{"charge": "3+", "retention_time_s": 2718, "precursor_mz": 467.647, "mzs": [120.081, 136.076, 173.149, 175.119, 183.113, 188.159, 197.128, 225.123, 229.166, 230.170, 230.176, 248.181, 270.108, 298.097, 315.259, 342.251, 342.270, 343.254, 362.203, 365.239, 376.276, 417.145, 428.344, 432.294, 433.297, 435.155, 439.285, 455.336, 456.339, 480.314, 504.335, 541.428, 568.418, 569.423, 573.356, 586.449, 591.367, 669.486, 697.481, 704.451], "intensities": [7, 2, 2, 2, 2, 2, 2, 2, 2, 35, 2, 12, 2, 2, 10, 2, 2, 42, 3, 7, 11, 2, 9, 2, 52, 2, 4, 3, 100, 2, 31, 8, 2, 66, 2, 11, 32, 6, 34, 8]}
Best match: [TMT6plex]-LLIQLSAGK[TMT6plex] - 99%
Monoisotopic mass: 1399.9168 Da
Explained intensity: 84%
Protein: Trafficking protein particle complex subunit 6B (Trappc6b, D3ZES2)
Protein positions: 101-109
Organism: Rattus norvegicus
Neutral mass: 1399.919 Da
Order not fixed by the main ion series: none
Marked peaks: 376.28 y1; 433.30 y2; 504.34 y3; 591.37 y4; 704.45 y5; 343.25 b1; 456.34 b2; 569.42 b3; 697.48 b4; 573.36 y4-H2O; 315.26 a1; 428.34 a2; 541.43 a3; 669.49 a4; 230.17 tag ion

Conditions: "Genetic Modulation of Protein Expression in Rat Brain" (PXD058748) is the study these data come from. Organism(s): Rattus norvegicus. Sample details: material: whole brain. Enzyme: trypsin. Instrument: Orbitrap Fusion, HCD.